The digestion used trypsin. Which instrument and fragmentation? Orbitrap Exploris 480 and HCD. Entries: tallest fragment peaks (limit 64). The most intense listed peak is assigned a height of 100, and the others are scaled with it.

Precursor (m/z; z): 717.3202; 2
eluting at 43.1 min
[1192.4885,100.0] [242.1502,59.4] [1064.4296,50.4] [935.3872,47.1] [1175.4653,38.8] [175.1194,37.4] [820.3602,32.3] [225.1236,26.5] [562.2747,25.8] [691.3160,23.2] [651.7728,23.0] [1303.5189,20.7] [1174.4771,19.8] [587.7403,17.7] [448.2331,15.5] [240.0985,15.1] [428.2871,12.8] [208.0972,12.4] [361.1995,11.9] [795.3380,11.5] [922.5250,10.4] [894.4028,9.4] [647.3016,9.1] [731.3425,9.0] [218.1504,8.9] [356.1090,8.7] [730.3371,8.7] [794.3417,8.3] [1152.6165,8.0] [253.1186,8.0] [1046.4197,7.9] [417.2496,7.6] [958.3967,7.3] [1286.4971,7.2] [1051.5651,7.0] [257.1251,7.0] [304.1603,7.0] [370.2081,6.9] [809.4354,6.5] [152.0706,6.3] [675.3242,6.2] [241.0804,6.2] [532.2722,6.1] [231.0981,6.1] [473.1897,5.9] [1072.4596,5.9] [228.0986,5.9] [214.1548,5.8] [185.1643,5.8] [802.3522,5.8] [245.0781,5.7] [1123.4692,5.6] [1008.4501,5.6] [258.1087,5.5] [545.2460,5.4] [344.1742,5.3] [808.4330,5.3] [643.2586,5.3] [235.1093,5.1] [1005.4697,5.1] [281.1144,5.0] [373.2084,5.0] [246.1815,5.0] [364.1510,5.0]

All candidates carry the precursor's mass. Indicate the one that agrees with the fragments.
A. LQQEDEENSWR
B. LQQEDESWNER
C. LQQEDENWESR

A
Counting the matched b and y ions gives 11 for A, 9 for B and 8 for C.

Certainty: 0.99
Identified fragments:
mz,ion
175.1194,y1
214.1548,a2
225.1236,b2-NH3
240.0985,int(QE-H2O)
242.1502,b2
245.0781,int(ED)
257.1251,int(QQ)
258.1087,int(QE)
344.1742,y2-NH3
361.1995,y2
370.2081,b3
448.2331,y3
545.2460,y4-NH3
562.2747,y4
587.7403,y9-H2O(2+)
651.7728,y10-H2O(2+)
691.3160,y5
802.3522,y6-H2O
820.3602,y6
935.3872,y7
1046.4197,y8-H2O
1064.4296,y8
1174.4771,y9-H2O
1175.4653,y9-NH3
1192.4885,y9
1303.5189,y10-NH3
Likely interfering peptide: GSTDNYM[+15.9949]DDIER/2 at m/z 716.29, with y2 304.1603, y3 417.2496, y4 532.2722, y5 647.3016, y6 794.3417